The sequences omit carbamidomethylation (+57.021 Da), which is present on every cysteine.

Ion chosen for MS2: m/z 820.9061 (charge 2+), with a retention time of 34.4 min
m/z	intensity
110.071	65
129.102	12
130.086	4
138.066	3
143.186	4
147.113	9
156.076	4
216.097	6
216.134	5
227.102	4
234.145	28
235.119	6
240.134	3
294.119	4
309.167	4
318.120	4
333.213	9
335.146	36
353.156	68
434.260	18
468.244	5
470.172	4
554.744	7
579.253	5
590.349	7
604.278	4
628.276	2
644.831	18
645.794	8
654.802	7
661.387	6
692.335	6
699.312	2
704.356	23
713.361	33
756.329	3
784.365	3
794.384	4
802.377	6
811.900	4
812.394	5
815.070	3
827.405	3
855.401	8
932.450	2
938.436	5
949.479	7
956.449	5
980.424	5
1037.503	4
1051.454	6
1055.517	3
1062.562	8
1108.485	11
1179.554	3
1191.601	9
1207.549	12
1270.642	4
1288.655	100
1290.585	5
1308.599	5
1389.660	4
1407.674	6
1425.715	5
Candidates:
  SQHPELQCAGVTVSK, very strong
Mods: only the fixed ones
Calculated monoisotopic mass: 1639.7988 Da
Error: -0.7 ppm
Share of listed intensity explained: 90%
Backbone bonds with an ion: 12 of 14
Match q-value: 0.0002
Precursor neutral mass: 1639.798 Da
Order not shown by the fragments: S1-Q2, Q7-C8
Peak annotations: {"immonium H": 110.07, "y1-H2O+": 129.10, "y1-NH3+": 130.09, "y1+": 147.11, "b2+": 216.10, "y2-H2O+": 216.13, "internal PE": 227.10, "y2+": 234.15, "internal HP": 235.12, "y3+": 333.21, "b3-H2O+": 335.15, "b3+": 353.16, "y4+": 434.26, "internal PELQ": 468.24, "b10++": 554.74, "b5+": 579.25, "y6+": 590.35, "b11++": 604.28, "internal PELQC": 628.28, "y12++": 644.83, "b12-H2O++": 645.79, "b12++": 654.80, "y7+": 661.39, "b6+": 692.34, "internal PELQCA": 699.31, "y13-H2O++": 704.36, "y13++": 713.36, "b7-H2O+": 802.38, "p-H2O++": 811.90, "p-NH3++": 812.39, "y9-NH3+": 932.45, "y9+": 949.48, "b8+": 980.42, "b9+": 1051.45, "y10+": 1062.56, "b10+": 1108.49, "a11+": 1179.55, "y11+": 1191.60, "b11+": 1207.55, "y12-H2O+": 1270.64, "y12+": 1288.66, "b12-H2O+": 1290.59, "b12+": 1308.60, "b13-H2O+": 1389.66, "b13+": 1407.67, "y13+": 1425.72}

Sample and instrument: The peptides result from digestion with trypsin. Acquisition details: instrument Orbitrap Exploris 480, fragmentation HCD.